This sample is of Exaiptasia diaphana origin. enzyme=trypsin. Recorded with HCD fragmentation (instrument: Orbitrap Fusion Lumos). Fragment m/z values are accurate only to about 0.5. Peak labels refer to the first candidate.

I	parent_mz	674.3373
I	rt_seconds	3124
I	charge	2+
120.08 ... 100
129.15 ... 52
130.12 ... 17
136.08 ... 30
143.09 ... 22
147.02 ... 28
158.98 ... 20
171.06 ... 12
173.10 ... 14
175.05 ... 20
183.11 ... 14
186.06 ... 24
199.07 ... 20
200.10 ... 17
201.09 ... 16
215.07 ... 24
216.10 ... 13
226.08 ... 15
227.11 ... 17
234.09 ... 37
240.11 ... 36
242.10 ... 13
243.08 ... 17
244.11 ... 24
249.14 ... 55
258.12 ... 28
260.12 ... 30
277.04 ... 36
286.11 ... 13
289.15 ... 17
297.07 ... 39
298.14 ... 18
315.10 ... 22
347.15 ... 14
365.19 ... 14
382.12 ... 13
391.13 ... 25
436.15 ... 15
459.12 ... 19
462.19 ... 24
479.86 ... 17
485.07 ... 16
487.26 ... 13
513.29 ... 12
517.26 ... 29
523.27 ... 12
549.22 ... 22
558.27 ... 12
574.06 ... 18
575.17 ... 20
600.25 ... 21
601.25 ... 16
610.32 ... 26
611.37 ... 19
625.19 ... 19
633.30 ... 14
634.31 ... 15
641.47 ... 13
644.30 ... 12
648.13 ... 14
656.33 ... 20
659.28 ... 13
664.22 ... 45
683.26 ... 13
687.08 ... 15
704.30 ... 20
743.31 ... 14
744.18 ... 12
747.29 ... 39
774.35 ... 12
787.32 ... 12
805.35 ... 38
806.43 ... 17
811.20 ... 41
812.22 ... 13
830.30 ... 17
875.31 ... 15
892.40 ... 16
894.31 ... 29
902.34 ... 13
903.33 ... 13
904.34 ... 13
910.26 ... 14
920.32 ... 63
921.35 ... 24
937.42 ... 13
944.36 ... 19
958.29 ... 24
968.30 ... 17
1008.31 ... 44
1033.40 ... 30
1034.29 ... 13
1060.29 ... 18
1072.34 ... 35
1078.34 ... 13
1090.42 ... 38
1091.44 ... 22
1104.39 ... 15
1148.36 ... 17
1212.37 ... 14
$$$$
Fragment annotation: 920.32 -> y8 | 297.07 -> b3-H2O | 805.35 -> y7 | 1090.42 -> y10 | 234.09 -> y2 | 240.11 -> b2-H2O | 1033.40 -> y9 | 517.26 -> y9^2 | 258.12 -> b2 | 147.02 -> y1 | 462.19 -> y4 | 921.35 -> y8 13C | 1091.44 -> y10 13C | 315.10 -> b3 | 575.17 -> y5 | 704.30 -> y6 | 806.43 -> y7 13C | 347.15 -> y3 | 902.34 -> y8-H2O | 1034.29 -> y9 13C | 787.32 -> y7-H2O | 644.30 -> b6 | 558.27 -> y5-NH3
What it could be:
- EQGLDTEIDISK (99%)
Share of listed intensity explained: 27%; Cleavages seen: 10 of 11; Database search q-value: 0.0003; Organism: Exaiptasia diaphana; Neutral mass: 1346.660 Da